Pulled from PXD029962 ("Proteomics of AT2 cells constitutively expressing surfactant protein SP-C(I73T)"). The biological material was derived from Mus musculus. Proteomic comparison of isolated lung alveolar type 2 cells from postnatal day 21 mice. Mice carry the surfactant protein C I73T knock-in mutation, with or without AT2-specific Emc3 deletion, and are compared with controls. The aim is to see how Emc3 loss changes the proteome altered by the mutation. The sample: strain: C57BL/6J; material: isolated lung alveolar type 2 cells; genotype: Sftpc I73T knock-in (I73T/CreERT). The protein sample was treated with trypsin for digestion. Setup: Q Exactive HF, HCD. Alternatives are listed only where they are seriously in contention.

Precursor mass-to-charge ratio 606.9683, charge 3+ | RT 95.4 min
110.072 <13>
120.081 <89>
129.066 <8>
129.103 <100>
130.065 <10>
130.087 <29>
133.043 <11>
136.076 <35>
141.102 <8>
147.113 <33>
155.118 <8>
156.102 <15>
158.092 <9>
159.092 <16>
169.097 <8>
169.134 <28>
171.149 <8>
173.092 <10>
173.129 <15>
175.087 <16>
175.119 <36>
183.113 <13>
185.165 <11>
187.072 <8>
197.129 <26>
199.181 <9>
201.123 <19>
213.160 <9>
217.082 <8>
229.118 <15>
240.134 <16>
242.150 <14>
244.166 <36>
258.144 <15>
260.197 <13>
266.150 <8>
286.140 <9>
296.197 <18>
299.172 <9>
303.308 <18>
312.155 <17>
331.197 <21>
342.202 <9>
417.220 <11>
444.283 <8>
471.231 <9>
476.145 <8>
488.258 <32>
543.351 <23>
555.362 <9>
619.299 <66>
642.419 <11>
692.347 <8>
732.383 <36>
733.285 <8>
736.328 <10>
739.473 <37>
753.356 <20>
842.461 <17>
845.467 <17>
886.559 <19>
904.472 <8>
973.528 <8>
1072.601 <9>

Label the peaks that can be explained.
* 133.043 = imm C(cam)
* 158.092 = y1-NH3
* 175.119 = y1
* 240.134 = b2-H2O
* 258.144 = b2
* 417.220 = y3
* 471.231 = y4-NH3
* 476.145 = int EDC(cam)A
* 488.258 = y4
* 619.299 = y5
* 732.383 = y6
* 733.285 = b6
* 845.467 = y7
* 973.528 = y8

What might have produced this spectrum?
{"EKEDC(cam)ALQLLMAQNR": "confident"}